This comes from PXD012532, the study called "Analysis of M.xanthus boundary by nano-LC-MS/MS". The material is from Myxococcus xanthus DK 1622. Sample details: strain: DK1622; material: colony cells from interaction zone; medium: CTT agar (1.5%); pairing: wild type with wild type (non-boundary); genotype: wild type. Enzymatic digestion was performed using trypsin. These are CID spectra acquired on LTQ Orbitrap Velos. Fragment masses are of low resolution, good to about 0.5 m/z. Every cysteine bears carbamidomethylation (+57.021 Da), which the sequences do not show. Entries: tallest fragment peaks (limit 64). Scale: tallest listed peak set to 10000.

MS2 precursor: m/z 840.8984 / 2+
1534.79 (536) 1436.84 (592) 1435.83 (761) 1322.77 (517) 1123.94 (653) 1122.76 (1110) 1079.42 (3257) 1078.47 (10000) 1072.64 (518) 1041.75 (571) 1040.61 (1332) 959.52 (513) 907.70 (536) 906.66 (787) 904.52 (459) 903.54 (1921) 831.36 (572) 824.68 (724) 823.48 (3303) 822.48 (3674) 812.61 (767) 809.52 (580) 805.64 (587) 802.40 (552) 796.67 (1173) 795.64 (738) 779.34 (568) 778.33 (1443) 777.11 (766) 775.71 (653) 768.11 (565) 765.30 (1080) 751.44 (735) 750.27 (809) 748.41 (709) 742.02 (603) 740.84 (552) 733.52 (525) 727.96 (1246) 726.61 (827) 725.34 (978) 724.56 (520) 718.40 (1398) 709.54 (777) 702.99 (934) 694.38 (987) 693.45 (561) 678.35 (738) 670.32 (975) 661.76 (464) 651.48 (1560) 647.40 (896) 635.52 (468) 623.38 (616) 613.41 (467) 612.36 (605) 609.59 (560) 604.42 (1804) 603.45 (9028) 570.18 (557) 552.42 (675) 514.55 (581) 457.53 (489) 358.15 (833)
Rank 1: FEGCFHGAGDPFLVK
ID confidence: 0.99
Calculated mass: 1679.7766 Da | Bond coverage: 6 of 14 | Species: Myxococcus xanthus
Fragment ions: 603.45 is y5; 604.42 is y5 isotope; 623.38 is b5-H2O; 702.99 is y13++; 718.40 is y6; 750.27 is a6; 778.33 is b6; 779.34 is b6 isotope; 903.54 is y9; 904.52 is y9 isotope; 1040.61 is y10; 1041.75 is y10 isotope; 1078.47 is b10; 1079.42 is b10 isotope; 1534.79 is b14